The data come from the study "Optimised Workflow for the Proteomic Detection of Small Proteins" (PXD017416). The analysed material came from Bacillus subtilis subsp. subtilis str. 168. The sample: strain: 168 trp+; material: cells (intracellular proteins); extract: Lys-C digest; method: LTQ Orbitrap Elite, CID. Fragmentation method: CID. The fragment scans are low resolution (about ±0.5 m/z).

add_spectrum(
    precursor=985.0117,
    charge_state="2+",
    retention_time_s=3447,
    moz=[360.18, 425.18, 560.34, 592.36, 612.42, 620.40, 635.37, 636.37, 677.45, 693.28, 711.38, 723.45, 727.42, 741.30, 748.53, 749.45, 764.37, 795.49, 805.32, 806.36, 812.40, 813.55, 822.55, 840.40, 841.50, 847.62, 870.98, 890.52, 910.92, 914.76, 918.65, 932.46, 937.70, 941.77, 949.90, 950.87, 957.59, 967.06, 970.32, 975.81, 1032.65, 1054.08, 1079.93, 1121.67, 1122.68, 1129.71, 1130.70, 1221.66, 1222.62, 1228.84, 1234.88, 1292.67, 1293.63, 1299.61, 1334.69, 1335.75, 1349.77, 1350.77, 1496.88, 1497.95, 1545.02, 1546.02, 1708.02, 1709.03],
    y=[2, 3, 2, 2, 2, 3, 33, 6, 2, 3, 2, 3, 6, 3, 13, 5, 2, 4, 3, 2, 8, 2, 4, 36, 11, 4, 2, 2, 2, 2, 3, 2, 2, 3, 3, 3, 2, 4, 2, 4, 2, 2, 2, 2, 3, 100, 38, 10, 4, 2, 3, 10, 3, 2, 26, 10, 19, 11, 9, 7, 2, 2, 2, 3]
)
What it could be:
#1 VEMIFGYPGGAVLPIYDK [0.99]
Mods: none
Formula: C94H141N19O25S
Theoretical neutral mass: 1968.0067 Da
Intensity explained: 83%
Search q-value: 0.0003
Protein match: Acetolactate synthase large subunit (ilvB, P37251)
Location: 33-50
Peak identities:
y11: 1129.71
y11 M+1: 1130.70
b7: 840.40
y5: 635.37
b13: 1334.69
y13: 1349.77
y6: 748.53
y13 M+1: 1350.77
b7 M+1: 841.50
b12: 1221.66
b13 M+1: 1335.75
y12: 1292.67
y14: 1496.88
a7: 812.40
y14 M+1: 1497.95
y5 M+1: 636.37
y6 M+1: 749.45
b12 M+1: 1222.62
b7-18: 822.55
y7: 847.62
b5: 620.40
y8: 918.65
y12 M+1: 1293.63
b11: 1122.68
y3: 425.18
y16^2: 870.98
b6: 677.45
b15: 1545.02
b3: 360.18
b15 M+1: 1546.02
y9-18: 957.59
b16: 1708.02